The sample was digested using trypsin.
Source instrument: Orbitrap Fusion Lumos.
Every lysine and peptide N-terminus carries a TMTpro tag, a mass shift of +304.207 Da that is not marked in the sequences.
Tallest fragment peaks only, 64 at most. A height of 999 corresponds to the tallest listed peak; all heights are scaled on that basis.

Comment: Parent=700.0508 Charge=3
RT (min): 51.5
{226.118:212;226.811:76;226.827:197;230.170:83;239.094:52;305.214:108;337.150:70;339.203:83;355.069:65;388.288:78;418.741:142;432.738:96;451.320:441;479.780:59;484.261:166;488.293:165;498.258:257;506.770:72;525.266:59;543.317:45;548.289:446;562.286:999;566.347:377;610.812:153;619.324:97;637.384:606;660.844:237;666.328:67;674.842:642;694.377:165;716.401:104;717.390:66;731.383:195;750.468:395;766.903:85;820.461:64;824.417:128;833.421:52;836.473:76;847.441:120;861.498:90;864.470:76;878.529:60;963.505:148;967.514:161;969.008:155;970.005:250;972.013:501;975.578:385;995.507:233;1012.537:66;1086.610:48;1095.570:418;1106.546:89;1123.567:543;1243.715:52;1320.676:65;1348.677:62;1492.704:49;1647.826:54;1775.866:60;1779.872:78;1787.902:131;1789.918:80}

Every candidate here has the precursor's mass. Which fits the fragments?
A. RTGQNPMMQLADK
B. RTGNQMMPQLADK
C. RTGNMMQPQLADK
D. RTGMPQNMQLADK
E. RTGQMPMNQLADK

Candidate C, RTGNMMQPQLADK. Matched b and y ions per candidate: 15 for A, 18 for B, 20 for C, 12 for D and 12 for E.

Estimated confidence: firm
Ion assignments: 226.12 QP internal, 305.21 tag ion, 339.20 PQL internal, 432.74 b5^2, 451.32 y1, 479.78 y6-17^2, 488.29 y6^2, 498.26 b6^2, 525.27 PQLAD internal, 543.32 y7-18^2, 562.29 b7^2, 566.35 y2, 610.81 b8^2, 637.38 y3, 666.33 b9-17^2, 674.84 b9^2, 694.38 parent-17^3, 716.40 b4-17, 731.38 b10^2, 750.47 y4, 766.90 b11^2, 824.42 b12^2, 836.47 a5, 847.44 b5-17, 861.50 y5-17, 864.47 b5, 878.53 y5, 967.51 a6, 975.58 y6, 995.51 b6, 1086.61 y7-17, 1095.57 a7, 1106.55 b7-17, 1123.57 b7, 1320.68 a9, 1348.68 b9, 1647.83 b12